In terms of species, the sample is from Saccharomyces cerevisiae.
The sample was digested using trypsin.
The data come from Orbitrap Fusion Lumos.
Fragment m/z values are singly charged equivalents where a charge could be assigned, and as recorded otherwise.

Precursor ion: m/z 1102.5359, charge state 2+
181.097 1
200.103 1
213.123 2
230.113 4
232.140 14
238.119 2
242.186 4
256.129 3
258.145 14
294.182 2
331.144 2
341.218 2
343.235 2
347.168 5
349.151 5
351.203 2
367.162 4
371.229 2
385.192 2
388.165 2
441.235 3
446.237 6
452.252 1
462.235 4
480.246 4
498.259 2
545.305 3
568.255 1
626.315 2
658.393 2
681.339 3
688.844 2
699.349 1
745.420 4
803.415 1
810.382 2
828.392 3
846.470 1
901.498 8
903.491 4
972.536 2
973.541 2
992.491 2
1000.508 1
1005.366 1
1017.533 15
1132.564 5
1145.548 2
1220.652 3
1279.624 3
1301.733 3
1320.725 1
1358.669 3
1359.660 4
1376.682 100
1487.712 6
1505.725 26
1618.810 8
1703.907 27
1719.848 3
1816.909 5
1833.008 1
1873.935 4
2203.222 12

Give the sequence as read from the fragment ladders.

A neutral mass of 2203.057 Da follows from the precursor at m/z 1102.5359 with charge 2+.

Series: y; read from: C-terminus; start: water plus a proton (19.018):
y2 232.140: +213.122 = tentatively G + R, or N + V, order unknown
y3 347.168: +115.028 = D
y4 446.237: +99.069 = V
y5 545.305: +99.068 = V
y6 658.393: +113.088 = L/I
y7 745.420: +87.027 = S
y8 846.470: +101.050 = T
y9 903.491: +57.021 = G
y10 1017.533: +114.042 = N
y11 1132.564: +115.031 = D
y12 1279.624: +147.060 = F
y13 1376.682: +97.058 = P
y14 1505.725: +129.043 = E
y15 1618.810: +113.085 = L/I
y16 1719.848: +101.038 = T
y17 1816.909: +97.061 = P
y18 1873.935: +57.026 = G
Delta mass, final y ion to intact peptide (MH+): 330.13 = a gap, left open

From the N-terminus, the b series, with one proton (1.007) as its origin:
b? 331.144: +330.137 = a gap, left open
b? 388.165: +57.021 = G
b? 699.349: +311.184 = a gap, left open
b? 828.392: +129.043 = E

Sequence with mass gaps: {330.137}GPTLEPFDNGTSLVVD{213.122}. L is written for L/I.

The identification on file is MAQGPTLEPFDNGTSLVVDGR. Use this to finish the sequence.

The gap of 330.137 is MAQ, calculated 330.136.
The gap of 213.122 is GR, calculated 213.123.
Its calculated mass is 2203.058 Da, and the precursor gives 2203.057.

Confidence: 0.99
Annotated peaks:
m/z 1376.68: y13
m/z 1505.73: y14
m/z 1017.53: y10
m/z 232.14: y2
m/z 1618.81: y15
m/z 1487.71: y14-H2O
m/z 446.24: y4
m/z 1816.91: y17
m/z 1132.56: y11
m/z 347.17: y3
m/z 903.49: y9
m/z 1873.94: y18
m/z 1359.66: y13-NH3
m/z 745.42: y7
m/z 1358.67: y13-H2O
m/z 256.13: internal GPT
m/z 441.24: internal PTLE
m/z 545.31: y5
m/z 1279.62: y12
m/z 828.39: b8
m/z 1719.85: y16
m/z 681.34: b7-H2O
m/z 688.84: y13^2
m/z 658.39: y6
m/z 810.38: b8-H2O
m/z 238.12: internal GPT-H2O
m/z 388.17: b4
m/z 331.14: b3
m/z 992.49: y19-H2O^2
m/z 200.10: internal AQ
m/z 568.26: b6-H2O
m/z 846.47: y8
m/z 699.35: b7
m/z 1000.51: y10-NH3